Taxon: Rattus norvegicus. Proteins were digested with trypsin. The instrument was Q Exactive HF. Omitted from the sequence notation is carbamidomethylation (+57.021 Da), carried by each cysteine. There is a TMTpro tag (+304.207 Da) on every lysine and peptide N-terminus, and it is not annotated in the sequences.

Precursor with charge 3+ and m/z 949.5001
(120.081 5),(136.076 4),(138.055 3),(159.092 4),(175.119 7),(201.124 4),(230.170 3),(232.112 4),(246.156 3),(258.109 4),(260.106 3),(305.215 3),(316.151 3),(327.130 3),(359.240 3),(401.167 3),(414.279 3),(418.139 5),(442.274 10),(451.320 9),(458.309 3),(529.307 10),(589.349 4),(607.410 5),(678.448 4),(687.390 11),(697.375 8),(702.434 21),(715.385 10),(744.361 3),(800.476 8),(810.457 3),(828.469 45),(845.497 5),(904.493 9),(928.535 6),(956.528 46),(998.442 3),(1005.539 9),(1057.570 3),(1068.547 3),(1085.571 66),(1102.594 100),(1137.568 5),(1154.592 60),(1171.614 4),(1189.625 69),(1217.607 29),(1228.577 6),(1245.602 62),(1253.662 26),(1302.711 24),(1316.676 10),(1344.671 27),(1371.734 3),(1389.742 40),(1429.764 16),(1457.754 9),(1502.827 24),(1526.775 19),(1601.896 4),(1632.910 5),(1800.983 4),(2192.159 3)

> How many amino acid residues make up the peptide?
Peptide length = 22 residues.

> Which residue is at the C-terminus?
Arginine (R)

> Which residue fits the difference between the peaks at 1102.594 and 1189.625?
A difference of 87.031 is observed; it matches serine (S), residue mass 87.032.

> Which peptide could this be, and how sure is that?
HSWLQECVLSLSPTSDLMVIAR (confident)

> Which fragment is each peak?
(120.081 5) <?>,(136.076 4) <?>,(138.055 3) <?>,(159.092 4) <imm W>,(175.119 7) <y1>,(201.124 4) <LS internal>,(230.170 3) <?>,(232.112 4) <CV-CO internal>,(246.156 3) <y2>,(258.109 4) <QE internal>,(260.106 3) <CV internal>,(305.215 3) <intact tag>,(316.151 3) <SDL internal>,(327.130 3) <?>,(359.240 3) <y3>,(401.167 3) <PTSD internal>,(414.279 3) <a1>,(418.139 5) <QEC internal>,(442.274 10) <b1>,(451.320 9) <?>,(458.309 3) <y4>,(529.307 10) <b2>,(589.349 4) <y5>,(607.410 5) <?>,(678.448 4) <?>,(687.390 11) <a3>,(697.375 8) <b3-H2O>,(702.434 21) <y6>,(715.385 10) <b3>,(744.361 3) <?>,(800.476 8) <a4>,(810.457 3) <b4-H2O>,(828.469 45) <b4>,(845.497 5) <?>,(904.493 9) <y8>,(928.535 6) <a5>,(956.528 46) <b5>,(998.442 3) <?>,(1005.539 9) <y9>,(1057.570 3) <a6>,(1068.547 3) <b6-NH3>,(1085.571 66) <b6>,(1102.594 100) <y10>,(1137.568 5) <?>,(1154.592 60) <?>,(1171.614 4) <y11-H2O>,(1189.625 69) <y11>,(1217.607 29) <a7>,(1228.577 6) <b7-NH3>,(1245.602 62) <b7>,(1253.662 26) <?>,(1302.711 24) <y12>,(1316.676 10) <a8>,(1344.671 27) <b8>,(1371.734 3) <y13-H2O>,(1389.742 40) <y13>,(1429.764 16) <a9>,(1457.754 9) <b9>,(1502.827 24) <y14>,(1526.775 19) <b10-H2O>,(1601.896 4) <y15>,(1632.910 5) <?>,(1800.983 4) <?>,(2192.159 3) <?>